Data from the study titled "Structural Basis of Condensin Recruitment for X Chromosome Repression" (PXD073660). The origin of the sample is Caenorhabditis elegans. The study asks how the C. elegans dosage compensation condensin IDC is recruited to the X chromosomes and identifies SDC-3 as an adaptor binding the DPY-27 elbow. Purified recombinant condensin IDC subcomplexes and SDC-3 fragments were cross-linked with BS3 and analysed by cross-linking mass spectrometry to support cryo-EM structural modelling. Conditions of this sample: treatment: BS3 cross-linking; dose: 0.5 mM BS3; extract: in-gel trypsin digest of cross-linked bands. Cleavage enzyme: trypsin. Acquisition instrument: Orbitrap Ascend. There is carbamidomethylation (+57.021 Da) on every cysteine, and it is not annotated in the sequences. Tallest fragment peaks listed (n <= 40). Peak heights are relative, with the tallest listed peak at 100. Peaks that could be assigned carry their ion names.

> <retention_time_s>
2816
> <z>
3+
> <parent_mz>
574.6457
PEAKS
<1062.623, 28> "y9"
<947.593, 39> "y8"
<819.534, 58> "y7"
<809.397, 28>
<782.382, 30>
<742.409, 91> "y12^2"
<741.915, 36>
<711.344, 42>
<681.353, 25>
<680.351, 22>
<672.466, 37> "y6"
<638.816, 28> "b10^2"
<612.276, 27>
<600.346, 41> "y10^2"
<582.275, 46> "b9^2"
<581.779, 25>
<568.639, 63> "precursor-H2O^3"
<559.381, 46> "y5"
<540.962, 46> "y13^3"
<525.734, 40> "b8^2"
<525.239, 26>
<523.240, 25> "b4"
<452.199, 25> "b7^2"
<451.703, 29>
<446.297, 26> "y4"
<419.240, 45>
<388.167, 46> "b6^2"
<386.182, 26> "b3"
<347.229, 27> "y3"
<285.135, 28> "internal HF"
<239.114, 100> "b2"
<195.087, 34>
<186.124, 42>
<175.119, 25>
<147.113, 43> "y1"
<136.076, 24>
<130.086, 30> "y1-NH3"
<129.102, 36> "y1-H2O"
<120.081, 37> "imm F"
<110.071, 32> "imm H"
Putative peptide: THFHHN(deam)QFIIVSLK
Match confidence: very likely, 85%
PTMs: deamidation on N6
Chemical formula: C81H120N22O20
Monoisotopic mass: 1720.9049 Da
Precursor mass error: +6.0 ppm
Explained intensity: 69%
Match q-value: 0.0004
Taxon: Caenorhabditis elegans
Precursor neutral mass: 1720.915 Da
Order not fixed by the main ion series: S12-L13